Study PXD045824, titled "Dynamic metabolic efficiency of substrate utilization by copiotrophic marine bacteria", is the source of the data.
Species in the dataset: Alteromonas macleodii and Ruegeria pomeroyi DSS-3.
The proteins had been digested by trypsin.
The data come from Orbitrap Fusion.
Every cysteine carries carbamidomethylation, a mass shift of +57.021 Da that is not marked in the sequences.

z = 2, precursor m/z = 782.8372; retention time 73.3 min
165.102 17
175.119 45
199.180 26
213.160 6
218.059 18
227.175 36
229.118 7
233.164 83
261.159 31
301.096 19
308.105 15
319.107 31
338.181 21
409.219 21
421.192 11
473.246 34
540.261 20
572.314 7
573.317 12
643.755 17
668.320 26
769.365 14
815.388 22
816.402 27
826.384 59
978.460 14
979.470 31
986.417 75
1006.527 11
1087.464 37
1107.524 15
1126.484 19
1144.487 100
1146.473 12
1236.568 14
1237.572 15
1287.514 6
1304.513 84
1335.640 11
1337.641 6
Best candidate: LFCGTCGTQMAYR [0.99]
Molecular formula: C65H101N19O20S3 | Calculated monoisotopic mass: 1563.6632 Da | Explained intensity: 70% | Bonds covered: 11 of 12 | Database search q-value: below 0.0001 | Source protein: CENP-V/GFA domain-containing protein (SPO2933, Q5LPB5) | Residues: 67-79 | Species: Ruegeria pomeroyi | Precursor neutral mass: 1563.660 Da
Fragment assignments:
175.119 y1
338.181 y2
409.219 y3
540.261 y4
668.320 y5
769.365 y6
826.384 y7
986.417 y8
1087.464 y9
1144.487 y10
1304.513 y11
261.159 b2
421.192 b3
1126.484 y10-H2O
643.755 y11-H2O²⁺
233.164 a2
218.059 internal CG
301.096 internal CGT-H2O
308.105 internal FC
319.107 internal CGT